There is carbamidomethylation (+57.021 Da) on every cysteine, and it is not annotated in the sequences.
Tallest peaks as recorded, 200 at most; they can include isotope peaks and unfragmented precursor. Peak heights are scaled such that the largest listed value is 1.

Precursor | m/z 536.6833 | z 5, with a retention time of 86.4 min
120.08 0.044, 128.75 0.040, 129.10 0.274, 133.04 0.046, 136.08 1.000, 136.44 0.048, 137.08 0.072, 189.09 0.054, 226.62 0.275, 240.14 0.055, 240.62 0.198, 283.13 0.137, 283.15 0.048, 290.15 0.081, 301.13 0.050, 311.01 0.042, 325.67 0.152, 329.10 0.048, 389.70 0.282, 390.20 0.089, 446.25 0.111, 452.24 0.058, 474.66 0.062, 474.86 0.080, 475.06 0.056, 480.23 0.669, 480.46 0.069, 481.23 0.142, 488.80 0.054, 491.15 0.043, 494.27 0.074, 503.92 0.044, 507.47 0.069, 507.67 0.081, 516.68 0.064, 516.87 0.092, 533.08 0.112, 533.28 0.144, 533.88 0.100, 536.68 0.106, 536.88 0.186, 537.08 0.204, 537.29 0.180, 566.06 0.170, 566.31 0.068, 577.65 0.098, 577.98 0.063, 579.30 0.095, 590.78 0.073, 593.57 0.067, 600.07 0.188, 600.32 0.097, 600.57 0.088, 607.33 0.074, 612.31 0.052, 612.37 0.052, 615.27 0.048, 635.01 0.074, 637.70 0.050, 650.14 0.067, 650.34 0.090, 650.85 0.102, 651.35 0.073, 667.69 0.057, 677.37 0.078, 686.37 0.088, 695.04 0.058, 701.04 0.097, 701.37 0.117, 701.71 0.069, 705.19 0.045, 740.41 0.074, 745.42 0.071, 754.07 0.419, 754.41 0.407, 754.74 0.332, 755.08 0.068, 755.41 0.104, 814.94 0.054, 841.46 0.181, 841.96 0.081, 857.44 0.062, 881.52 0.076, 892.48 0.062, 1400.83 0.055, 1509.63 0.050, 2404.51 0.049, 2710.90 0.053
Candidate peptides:
1) DRAHVAQLCEKAGLLQRALEHYT (99%)
Formula: C115H187N37O35S
Precursor mass error: +3.4 ppm
Share of listed intensity explained: 53%
Bonds covered: 11 of 22
Source protein: Clathrin heavy chain (LOC113493842, A0A7E5VH70)
Protein positions: 616-638
Organism: Trichoplusia ni
Observed mass: 2678.380 Da
Fragment assignments: immonium C(cam) 133.04, immonium Y 136.08, immonium Y isotope 137.08, b4^2 240.62, y2 283.13, b5^2 290.15, HY internal 301.13, b6^2 325.67, b7^2 389.70, b7^2 isotope 390.20, b8^2 446.25, a4 452.24, b4 480.23, b4 isotope 481.23, prec-H2O^5 533.08, prec-NH3^5 533.28, b5 579.30, b10^2 590.78, b6 650.34, y11^2 650.85, y11^2 isotope 651.35, y12-H2O^2 677.37, y12^2 686.37, y18^3 701.04, y18^3 isotope 701.37, y18^3 2nd isotope 701.71, b20^3 754.07, b20^3 isotope 754.41, b20^3 2nd isotope 754.74, b20^3 3rd isotope 755.08, y14^2 814.94

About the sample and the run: Organism of origin: Trichoplusia ni. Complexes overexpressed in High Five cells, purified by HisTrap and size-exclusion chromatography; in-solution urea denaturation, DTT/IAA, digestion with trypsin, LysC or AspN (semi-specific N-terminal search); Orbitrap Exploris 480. Recorded for this sample: strain: High Five cells; material: purified recombinant human UBR4/KCMF1/CALM1 complex with copurified insect proteins; extract: HisTrap affinity and size-exclusion purification. The peptides come from proteins digested with Asp-N. These are HCD spectra acquired on Orbitrap Exploris 480.